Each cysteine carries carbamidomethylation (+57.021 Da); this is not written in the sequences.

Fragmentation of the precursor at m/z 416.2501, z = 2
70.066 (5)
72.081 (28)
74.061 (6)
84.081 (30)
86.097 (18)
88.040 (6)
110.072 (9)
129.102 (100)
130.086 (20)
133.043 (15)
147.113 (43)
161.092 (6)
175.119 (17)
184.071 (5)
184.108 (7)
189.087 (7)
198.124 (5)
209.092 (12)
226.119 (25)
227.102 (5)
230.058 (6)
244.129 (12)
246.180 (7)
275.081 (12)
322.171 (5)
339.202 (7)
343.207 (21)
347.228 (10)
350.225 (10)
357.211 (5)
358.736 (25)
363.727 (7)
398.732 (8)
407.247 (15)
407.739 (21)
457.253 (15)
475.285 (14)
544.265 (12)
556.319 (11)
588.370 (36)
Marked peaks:
- 72.081: imm V
- 74.061: imm T
- 84.081: imm K-NH3
- 86.097: imm L/I
- 88.040: a1
- 129.102: y1-H2O
- 130.086: y1-NH3
- 147.113: y1
- 226.119: b2-H2O
- 227.102: b2-NH3
- 244.129: b2
- 246.180: y2
- 339.202: b3-H2O
- 347.228: y3
- 350.225: y6-NH3++
- 357.211: b3
- 358.736: y6++
- 407.247: precursor-H2O++
- 407.739: precursor-NH3++
- 475.285: y4
- 588.370: y5
Putative peptide: DKLQTVK (confidence 0.99)
Chemical formula: C36H66N10O12; Precursor error: -0.6 ppm; Bond coverage: 6 of 6; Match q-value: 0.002

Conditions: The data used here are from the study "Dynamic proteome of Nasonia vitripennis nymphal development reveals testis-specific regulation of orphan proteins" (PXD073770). Source organism: Nasonia vitripennis. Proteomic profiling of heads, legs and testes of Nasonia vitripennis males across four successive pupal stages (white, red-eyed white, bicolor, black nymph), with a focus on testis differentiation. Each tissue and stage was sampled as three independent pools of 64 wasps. Enzyme used for proteolysis: trypsin. Spectra from Q Exactive HF.